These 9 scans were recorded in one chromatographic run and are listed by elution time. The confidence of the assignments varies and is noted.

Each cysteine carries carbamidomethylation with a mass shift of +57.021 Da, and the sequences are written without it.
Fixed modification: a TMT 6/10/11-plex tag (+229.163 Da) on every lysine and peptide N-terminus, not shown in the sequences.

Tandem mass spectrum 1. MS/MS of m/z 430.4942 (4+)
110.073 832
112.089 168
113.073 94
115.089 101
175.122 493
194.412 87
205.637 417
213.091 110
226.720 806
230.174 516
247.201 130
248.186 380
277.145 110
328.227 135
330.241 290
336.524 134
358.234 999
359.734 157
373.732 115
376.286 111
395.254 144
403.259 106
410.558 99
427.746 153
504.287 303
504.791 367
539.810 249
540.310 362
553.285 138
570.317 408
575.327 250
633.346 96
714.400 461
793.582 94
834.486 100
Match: QPDAAHRPSVQQR
Chance of being right: 85%
Modified residues: only the fixed ones
Elemental formula: C69[13C]4H120N25[15N]O22
Theoretical neutral mass: 1717.9175 Da
Observed mass: 1717.948 Da
Assignments:
110.073	imm. H
112.089	imm. R-NH3
175.122	y1
213.091	internal PD
230.174	cleaved tag
330.241	a1
336.524	y8+++
358.234	b1
504.287	y8++
504.791	y8++ iso1
539.810	y9++
553.285	b3-NH3
570.317	b3
575.327	y10++
714.400	y6

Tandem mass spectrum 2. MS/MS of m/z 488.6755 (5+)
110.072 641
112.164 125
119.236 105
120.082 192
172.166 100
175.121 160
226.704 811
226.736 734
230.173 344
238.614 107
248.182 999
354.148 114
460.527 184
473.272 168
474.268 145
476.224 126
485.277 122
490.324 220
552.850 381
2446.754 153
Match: unassigned
Observed mass: 2438.341 Da

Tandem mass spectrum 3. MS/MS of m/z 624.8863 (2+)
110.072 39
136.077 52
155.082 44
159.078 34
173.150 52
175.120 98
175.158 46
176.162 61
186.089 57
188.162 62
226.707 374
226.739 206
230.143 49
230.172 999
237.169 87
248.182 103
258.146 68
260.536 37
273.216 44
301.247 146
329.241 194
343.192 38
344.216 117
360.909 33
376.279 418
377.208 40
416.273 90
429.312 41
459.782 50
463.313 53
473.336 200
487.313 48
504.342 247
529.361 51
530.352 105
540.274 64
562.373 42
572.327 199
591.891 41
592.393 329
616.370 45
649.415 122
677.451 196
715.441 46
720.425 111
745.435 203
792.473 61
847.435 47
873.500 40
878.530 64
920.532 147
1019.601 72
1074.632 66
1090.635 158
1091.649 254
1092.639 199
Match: VSLTDQK
Chance of being right: 90%
Modified residues: only the fixed ones
Elemental formula: C49[13C]8H99N11[15N]2O17
Theoretical neutral mass: 1247.7491 Da
Observed mass: 1247.758 Da
Assignments:
230.172	cleaved tag
301.247	a1
329.241	b1
376.279	y1
416.273	b2
487.313	y2-NH3
504.342	y2
529.361	b3
616.370	precursor-NH3++
745.435	b5
873.500	b6
920.532	y6

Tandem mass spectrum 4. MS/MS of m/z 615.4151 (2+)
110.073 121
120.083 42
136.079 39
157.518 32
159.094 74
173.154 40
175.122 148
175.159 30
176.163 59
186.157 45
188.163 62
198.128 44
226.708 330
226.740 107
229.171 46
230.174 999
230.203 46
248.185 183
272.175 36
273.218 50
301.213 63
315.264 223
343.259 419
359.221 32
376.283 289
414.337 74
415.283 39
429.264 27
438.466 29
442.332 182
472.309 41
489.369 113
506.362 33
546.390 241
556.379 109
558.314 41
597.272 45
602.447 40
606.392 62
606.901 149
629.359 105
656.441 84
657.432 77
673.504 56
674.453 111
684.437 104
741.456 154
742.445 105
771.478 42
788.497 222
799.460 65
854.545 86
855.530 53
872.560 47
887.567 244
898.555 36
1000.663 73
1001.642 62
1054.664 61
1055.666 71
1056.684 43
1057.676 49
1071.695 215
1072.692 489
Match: LVNQGLK
Chance of being right: 95%
Modified residues: only the fixed ones
Elemental formula: C50[13C]8H102N12[15N]2O14
Theoretical neutral mass: 1228.7909 Da
Observed mass: 1228.816 Da
Assignments:
230.174	cleaved tag
315.264	a1
343.259	b1
376.283	y1
414.337	a2
442.332	b2
489.369	y2
546.390	y3
556.379	b3
606.901	precursor-NH3++
656.441	y4-H2O
657.432	y4-NH3
674.453	y4
684.437	b4
741.456	b5
771.478	y5-NH3
788.497	y5
854.545	b6
887.567	y6

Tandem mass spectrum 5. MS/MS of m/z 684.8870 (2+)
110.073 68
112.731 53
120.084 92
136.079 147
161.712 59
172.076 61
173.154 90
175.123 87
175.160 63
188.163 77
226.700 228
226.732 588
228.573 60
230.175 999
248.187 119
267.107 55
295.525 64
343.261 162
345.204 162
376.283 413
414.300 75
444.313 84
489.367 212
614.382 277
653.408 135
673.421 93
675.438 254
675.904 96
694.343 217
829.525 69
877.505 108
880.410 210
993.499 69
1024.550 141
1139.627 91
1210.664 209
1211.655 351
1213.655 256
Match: DFSDGELK
Chance of being right: 90%
Modified residues: only the fixed ones
Elemental formula: C55[13C]8H99N11[15N]2O20
Theoretical neutral mass: 1367.7338 Da
Observed mass: 1367.759 Da
Assignments:
120.084	imm. F
230.175	cleaved tag
345.204	b1
376.283	y1
489.367	y2
675.438	y4
694.343	b4
877.505	y6
880.410	b6
993.499	b7
1024.550	y7

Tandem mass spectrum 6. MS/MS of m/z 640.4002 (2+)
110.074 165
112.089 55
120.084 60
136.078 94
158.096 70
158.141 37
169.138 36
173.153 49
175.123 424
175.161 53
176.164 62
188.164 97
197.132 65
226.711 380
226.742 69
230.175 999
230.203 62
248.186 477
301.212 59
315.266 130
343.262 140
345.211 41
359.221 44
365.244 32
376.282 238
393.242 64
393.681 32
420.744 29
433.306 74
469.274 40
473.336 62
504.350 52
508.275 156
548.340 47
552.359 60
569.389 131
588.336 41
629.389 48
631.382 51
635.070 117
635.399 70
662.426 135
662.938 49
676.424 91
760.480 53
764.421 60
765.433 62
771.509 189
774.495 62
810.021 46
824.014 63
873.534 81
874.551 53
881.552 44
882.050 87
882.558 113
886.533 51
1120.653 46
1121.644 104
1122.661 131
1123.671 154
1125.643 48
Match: unknown
Observed mass: 1278.786 Da

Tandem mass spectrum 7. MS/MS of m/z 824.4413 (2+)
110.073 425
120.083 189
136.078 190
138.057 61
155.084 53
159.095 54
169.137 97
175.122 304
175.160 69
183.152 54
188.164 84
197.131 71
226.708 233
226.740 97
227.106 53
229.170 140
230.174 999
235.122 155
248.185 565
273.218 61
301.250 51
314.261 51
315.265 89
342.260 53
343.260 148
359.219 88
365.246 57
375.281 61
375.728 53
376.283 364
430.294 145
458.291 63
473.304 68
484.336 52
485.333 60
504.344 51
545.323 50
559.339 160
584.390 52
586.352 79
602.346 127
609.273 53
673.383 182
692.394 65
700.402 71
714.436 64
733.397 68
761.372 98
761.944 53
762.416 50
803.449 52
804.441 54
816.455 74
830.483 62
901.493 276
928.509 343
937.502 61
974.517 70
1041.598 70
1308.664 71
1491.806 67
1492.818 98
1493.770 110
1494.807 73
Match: none found
Observed mass: 1646.868 Da

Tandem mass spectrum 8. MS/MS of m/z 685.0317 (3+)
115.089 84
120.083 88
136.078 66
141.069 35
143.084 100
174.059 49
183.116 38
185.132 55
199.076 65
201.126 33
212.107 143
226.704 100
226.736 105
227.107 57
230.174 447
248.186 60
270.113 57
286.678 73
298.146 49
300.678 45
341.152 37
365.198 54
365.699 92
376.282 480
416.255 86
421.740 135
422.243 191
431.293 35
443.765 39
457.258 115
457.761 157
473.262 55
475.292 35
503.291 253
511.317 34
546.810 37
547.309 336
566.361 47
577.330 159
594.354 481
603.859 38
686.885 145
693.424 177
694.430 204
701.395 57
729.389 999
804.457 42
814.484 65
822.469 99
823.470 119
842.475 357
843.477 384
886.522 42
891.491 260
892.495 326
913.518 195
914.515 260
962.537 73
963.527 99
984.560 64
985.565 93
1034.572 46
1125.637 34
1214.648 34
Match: NGTVGAGGAAGSSDDSSGK
Chance of being right: 50%
Observed mass: 2052.073 Da
Assignments:
230.174	cleaved tag
376.282	y1
416.255	y2-NH3
503.291	y3-NH3
729.389	b6
843.477	b8
886.522	a9
914.515	b9
985.565	b10

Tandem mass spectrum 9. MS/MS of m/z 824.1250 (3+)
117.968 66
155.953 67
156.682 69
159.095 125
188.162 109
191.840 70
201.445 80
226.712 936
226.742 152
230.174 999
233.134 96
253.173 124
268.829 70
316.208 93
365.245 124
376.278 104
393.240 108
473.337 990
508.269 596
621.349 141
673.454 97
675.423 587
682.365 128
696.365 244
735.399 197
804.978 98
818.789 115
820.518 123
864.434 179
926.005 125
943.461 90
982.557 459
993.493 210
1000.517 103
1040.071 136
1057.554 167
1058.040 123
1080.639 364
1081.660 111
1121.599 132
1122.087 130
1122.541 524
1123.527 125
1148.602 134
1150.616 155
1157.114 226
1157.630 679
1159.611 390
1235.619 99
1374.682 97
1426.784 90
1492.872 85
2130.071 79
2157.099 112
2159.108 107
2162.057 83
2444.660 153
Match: YNINEEELRPYFSLPK
Chance of being right: 90%
Modified residues: only the fixed ones
Elemental formula: C109[13C]8H178N24[15N]2O32
Theoretical neutral mass: 2469.3310 Da
Observed mass: 2469.353 Da
Assignments:
230.174	cleaved tag
365.245	a1
376.278	y1
393.240	b1
473.337	y2
673.454	y4
675.423	y9++
735.399	b10-H2O++
820.518	y5
926.005	y13++
982.557	y14++
1080.639	y7
1081.660	y7 iso1

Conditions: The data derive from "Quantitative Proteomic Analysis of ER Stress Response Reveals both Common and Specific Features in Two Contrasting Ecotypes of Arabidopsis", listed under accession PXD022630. Organism(s): Arabidopsis thaliana. Whole 9-day-old seedlings treated 12 h with 5 µg/mL tunicamycin or untreated; urea lysis, TCA precipitation, trypsin digestion, TMT labelling, high-pH reverse-phase fractionation, nanoLC-MS/MS on Q Exactive Plus. Experimental condition: material: whole seedlings. The digest was prepared with trypsin. Fragmentation by HCD.